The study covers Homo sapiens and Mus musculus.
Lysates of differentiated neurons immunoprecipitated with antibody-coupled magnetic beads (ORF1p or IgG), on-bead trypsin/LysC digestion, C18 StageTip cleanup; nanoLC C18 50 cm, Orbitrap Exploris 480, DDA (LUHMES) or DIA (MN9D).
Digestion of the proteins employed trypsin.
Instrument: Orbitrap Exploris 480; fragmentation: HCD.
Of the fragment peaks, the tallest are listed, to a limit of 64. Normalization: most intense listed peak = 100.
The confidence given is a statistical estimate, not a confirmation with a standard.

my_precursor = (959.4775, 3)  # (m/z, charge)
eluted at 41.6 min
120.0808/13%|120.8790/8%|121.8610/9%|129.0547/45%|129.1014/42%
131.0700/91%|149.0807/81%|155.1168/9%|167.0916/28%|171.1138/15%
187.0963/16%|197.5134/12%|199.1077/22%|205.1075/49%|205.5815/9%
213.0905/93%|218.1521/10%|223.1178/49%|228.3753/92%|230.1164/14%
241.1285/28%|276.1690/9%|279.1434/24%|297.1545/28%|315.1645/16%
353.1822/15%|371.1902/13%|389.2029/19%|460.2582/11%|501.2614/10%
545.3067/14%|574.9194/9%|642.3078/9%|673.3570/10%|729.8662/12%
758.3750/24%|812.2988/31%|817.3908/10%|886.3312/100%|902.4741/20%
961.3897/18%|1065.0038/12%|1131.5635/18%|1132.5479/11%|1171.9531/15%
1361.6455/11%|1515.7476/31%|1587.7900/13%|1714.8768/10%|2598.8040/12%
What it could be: {"TPFKAWNDTTKAPTADTQTQNVNQAK": "90%"}
Modified residues: none
Mass error: +0.2 ppm
Explained intensity: 21%
Bonds covered: 10 of 25
Protein: Melanoma-associated antigen D1 (MAGED1, Q9Y5V3)
Organism: Homo sapiens
Neutral mass: 2875.411 Da
Ions assigned: 218.15: y2 +AK, 460.26: y4 +NQ, 673.36: y6 +NV, 902.47: y8 +TQ, 1131.56: y10 +TQ, 1515.75: y14, 758.38: y14^2, 1714.88: y16 +KA, 199.11: b2 +TP, 545.31: b5 +FKA, 729.87: b13^2, 129.10: y1-18, 1065.00: y20-17^2, 171.11: a2, 120.08: imm F